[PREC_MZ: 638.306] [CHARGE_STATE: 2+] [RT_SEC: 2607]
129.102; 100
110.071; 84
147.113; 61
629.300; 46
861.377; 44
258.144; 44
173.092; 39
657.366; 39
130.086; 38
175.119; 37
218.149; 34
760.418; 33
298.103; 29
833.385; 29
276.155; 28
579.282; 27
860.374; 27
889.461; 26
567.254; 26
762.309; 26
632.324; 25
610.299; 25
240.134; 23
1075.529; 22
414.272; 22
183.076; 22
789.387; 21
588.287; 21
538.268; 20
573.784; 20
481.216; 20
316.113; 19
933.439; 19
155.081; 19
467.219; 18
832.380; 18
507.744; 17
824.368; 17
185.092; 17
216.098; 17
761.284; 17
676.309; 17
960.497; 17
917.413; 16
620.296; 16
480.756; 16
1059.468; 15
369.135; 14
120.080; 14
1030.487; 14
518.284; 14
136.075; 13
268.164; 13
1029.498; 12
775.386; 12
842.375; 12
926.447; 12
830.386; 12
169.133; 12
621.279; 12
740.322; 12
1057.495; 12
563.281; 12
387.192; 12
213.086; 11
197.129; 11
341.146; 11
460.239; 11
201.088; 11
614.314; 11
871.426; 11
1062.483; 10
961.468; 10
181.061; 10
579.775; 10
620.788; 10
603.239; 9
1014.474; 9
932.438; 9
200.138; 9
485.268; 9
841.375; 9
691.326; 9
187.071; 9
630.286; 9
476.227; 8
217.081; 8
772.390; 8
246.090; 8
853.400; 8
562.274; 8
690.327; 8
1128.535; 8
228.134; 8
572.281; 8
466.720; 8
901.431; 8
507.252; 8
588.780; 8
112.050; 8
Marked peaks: 147.113 (y1 +K), 276.155 (y2 +E), 518.284 (y4 +LE), 632.324 (y5 +N), 760.418 (y6 +K), 889.461 (y7 +E), 960.497 (y8 +A), 480.756 (y8^2+), 1075.529 (y9 +D), 538.268 (y9^2+), 573.784 (y10^2+ +A), 201.088 (b2 +EA), 316.113 (b3 +D), 871.426 (b8), 129.102 (y1-H2O), 130.086 (y1-NH3), 258.144 (y2-H2O), 387.192 (y3-H2O), 614.314 (y5-H2O), 183.076 (b2-H2O), 298.103 (b3-H2O), 369.135 (b4-H2O), 740.322 (b7-H2O), 853.400 (b8-H2O), 173.092 (a2), 629.300 (precursor-H2O^2+), 485.268 (EKNL internal)
Rank 1: EADAEKNLEEK
Confidence in the match: firm, 99%
Calculated monoisotopic mass: 1274.5990 Da; Explained intensity: 38%; Source protein: Nucleolin (Ncl, P09405); Location: 441-451; Taxon: Mus musculus

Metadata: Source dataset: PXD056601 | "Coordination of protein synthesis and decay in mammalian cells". The analysed material came from Mus musculus. For digestion, trypsin was used. Instrument: Orbitrap Exploris 480 (fragmentation by HCD).